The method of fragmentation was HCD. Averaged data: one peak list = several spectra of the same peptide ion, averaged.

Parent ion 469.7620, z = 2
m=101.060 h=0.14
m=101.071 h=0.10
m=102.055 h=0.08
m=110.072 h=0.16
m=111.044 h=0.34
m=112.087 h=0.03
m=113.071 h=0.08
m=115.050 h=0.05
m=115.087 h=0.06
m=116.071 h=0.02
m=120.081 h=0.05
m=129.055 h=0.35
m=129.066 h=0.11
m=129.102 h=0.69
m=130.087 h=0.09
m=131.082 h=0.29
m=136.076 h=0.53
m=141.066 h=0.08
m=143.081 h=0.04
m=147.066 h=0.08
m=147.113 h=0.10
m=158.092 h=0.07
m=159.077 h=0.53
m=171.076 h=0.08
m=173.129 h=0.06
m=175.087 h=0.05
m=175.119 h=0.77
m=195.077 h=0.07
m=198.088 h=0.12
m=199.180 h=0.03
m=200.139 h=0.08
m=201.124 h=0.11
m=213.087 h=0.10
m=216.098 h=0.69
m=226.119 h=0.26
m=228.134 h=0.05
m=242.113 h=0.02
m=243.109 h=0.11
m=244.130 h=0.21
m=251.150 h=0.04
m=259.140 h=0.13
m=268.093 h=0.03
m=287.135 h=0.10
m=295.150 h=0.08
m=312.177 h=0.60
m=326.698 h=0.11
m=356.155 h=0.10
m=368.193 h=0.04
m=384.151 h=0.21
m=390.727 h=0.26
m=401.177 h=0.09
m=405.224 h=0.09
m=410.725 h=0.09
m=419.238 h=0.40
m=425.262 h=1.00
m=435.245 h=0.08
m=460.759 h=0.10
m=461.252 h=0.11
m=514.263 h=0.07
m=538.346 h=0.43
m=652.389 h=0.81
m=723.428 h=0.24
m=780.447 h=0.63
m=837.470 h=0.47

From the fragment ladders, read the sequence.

Neutral mass 937.509 Da (precursor m/z 469.7620, 2+).

With water plus a proton (19.018) as the starting point, the y ladder from the C-terminus reads:
y1 175.119: +156.101 = R
y2 312.177: +137.058 = H
y3 425.262: +113.085 = L/I
y4 538.346: +113.084 = L/I
y5 652.389: +114.043 = N
y6 723.428: +71.039 = A
y7 780.447: +57.019 = G
y8 837.470: +57.023 = G
From: last y ion; to: whole peptide (MH+); difference: 101.05 = T

b-ion ladder, read starting at the N-terminus, from a single proton (1.007):
b2 159.077: +158.070 = possibly A + S, or G + T
b3 216.098: +57.021 = G
b4 287.135: +71.037 = A
b5 401.177: +114.042 = N
b6 514.263: +113.086 = L/I
MH+ minus water minus the last b ion: 406.24 = a gap, not read here

Result: TGGANILHR, 937.509 Da (calculated). The steps do not tell L from I, so the letters chosen there are not shown by the ladders.

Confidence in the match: 99%
Peaks accounted for:
y1	175.119
y2	312.177
y3	425.262
y4	538.346
y5	652.389
y5^2	326.698
y6	723.428
y7	780.447
y7^2	390.727
y8	837.470
y8^2	419.238
b2	159.077
b3	216.098
b4	287.135
b5	401.177
b6	514.263
y1-17	158.092
y2-17	295.150
y8-17^2	410.725
b2-18	141.066
b3-18	198.088
b5-17	384.151
a2	131.082
a4	259.140
p-18^2	460.759
p-17^2	461.252
GA-28 internal	101.071
GG internal	115.050
GA internal	129.066
NI-28 internal	200.139
NI internal	228.134
GAN internal	243.109
LH internal	251.150
imm. H	110.072
imm. R-17	112.087